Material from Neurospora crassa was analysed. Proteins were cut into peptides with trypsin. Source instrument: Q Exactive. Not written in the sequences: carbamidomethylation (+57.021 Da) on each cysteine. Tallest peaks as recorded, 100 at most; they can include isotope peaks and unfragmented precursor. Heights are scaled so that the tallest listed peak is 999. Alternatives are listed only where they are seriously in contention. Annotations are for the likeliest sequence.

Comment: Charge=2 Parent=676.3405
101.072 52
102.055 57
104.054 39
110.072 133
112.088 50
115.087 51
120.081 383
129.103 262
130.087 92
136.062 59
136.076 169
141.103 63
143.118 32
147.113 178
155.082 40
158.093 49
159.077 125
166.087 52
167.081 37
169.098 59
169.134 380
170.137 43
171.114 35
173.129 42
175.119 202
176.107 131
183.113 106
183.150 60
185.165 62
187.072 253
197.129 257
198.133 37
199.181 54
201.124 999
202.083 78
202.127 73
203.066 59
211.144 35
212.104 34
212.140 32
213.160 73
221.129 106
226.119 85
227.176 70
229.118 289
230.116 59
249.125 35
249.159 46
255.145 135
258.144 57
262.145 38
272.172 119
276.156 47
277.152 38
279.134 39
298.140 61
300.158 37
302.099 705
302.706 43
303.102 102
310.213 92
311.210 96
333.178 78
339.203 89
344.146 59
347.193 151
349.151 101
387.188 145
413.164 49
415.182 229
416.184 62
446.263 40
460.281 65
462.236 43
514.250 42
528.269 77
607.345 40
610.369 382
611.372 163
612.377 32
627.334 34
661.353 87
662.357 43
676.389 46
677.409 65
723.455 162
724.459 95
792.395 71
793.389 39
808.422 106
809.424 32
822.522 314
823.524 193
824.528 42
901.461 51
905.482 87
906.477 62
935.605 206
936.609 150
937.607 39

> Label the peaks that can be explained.
| m/z | ion |
|---|---|
| 147.113 | y1 +K |
| 276.156 | y2 +E |
| 347.193 | y3 +A |
| 460.281 | y4 +I |
| 607.345 | y5 +F |
| 808.422 | y7 +SN |
| 229.118 | b2 +DL |
| 344.146 | b3 +D |
| 129.103 | y1-H2O |
| 130.087 | y1-NH3 |
| 258.144 | y2-H2O |
| 413.164 | b4-H2O |
| 201.124 | a2 |
| 349.151 | int SNF |
| 462.236 | int LSNF |
| 102.055 | immonium E |
| 120.081 | immonium F |
| 202.127 | a2 iso1 |
| 809.424 | y7 iso1 |

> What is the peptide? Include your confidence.
DLDSLSNFIAEK
ID confidence: 0.99

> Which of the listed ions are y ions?
y1, y2, y3, y4, y5 and y7.